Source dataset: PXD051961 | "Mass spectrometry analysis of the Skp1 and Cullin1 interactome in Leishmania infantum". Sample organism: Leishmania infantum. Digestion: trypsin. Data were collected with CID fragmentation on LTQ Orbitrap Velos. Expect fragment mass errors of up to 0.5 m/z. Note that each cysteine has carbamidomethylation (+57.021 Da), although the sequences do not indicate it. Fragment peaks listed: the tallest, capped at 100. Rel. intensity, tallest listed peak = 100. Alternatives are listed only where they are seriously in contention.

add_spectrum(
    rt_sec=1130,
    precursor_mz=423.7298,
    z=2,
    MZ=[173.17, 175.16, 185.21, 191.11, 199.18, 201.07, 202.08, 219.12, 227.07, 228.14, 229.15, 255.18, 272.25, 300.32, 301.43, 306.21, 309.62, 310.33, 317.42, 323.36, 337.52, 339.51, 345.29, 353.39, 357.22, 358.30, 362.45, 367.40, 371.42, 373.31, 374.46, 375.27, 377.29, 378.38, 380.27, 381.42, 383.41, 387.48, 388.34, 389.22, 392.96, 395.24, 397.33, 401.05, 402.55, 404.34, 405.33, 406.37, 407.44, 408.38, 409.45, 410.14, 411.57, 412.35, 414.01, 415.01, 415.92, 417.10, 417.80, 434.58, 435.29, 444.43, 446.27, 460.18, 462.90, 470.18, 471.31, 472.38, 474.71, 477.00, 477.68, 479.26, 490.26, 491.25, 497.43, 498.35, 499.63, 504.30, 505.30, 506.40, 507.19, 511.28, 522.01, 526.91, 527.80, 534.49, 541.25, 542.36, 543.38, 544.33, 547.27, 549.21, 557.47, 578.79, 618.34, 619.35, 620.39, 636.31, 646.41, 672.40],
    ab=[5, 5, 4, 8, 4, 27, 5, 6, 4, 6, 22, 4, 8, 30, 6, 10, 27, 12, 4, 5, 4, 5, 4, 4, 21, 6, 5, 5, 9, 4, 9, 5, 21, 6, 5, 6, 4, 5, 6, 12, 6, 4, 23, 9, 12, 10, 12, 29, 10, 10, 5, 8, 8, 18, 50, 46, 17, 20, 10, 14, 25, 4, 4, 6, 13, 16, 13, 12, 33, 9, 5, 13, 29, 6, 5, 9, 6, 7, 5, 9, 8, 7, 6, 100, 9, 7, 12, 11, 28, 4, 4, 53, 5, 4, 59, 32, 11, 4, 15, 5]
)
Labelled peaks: y1 175.16, y2 306.21, y3 377.29, y4 490.26, y5 618.34, b2 229.15, b3 357.22, b4 470.18, b5 541.25, b6 672.40, a2 201.07, b3 isotope 358.30, y3 isotope 378.38, y4 isotope 491.25
Best hit: DIQLAMR
P(correct): 0.85
Other contenders: other, probability 0.15
PTMs: none | Molecular formula: C35H63N11O11S | Calculated monoisotopic mass: 845.4429 Da | Precursor error: +2.5 ppm | Cleavages seen: 5 of 6 | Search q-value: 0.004 | Organism: Leishmania infantum | Stretches of unproven order: D1-I2